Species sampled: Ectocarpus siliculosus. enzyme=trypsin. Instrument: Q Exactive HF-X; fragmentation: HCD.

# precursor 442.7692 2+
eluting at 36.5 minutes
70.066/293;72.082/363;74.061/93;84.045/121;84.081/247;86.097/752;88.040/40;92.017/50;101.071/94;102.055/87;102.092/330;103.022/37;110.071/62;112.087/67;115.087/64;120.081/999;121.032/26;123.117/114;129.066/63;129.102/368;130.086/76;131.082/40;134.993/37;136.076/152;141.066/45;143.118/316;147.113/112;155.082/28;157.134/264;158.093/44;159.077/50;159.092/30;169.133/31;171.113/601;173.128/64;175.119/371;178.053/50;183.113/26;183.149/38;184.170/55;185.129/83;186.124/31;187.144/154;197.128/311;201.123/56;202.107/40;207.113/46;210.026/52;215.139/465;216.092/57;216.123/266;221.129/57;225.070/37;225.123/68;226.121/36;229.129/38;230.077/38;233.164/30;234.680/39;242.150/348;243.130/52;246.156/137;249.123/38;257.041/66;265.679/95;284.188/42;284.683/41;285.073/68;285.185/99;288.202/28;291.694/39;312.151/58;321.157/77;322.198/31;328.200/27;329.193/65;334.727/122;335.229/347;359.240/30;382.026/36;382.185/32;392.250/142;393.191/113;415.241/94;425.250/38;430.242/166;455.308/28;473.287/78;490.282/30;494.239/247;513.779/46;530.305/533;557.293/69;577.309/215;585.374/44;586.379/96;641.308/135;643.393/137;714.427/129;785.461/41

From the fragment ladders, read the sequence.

Precursor (2+) at m/z 442.7692: neutral mass 883.524 Da.

The y series is read from the C-terminus and starts from water plus a proton (19.018):
y1 175.119: +156.101 = R
y2 246.156: +71.037 = A
y3 359.240: +113.084 = L/I
y(n) 473.287: +114.047 = maybe N, or G + G
y(n) 530.305: +57.018 = G
y(n) 643.393: +113.088 = L/I
y(n) 714.427: +71.034 = A
y(n) 785.461: +71.034 = A
Subtracting the last y ion from MH+: 99.07 = V

The b ions, taken from the N-terminus, build up from a proton (1.007):
b2 171.113: +170.106 = possibly A + V, or G + L/I (order not shown)
b3 242.150: +71.037 = A

That gives VAALG<114.047>LAR; these steps do not settle the rest. L = Leu or Ile.

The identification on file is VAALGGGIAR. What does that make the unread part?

114.047 Da is GG, whose residues add up to 114.043.
Total: 883.524 Da calculated, 883.524 Da from the precursor.

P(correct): 0.99
Annotated peaks: imm. V = 72.082; imm. L/I = 86.097; imm. R-NH3 = 112.087; a2 = 143.118; y1-NH3 = 158.093; b2 = 171.113; y1 = 175.119; y2-NH3 = 229.129; b3 = 242.150; y2 = 246.156; y7++ = 322.198; y3 = 359.240; y5 = 473.287; y6 = 530.305; y7 = 643.393; y8 = 714.427; y9 = 785.461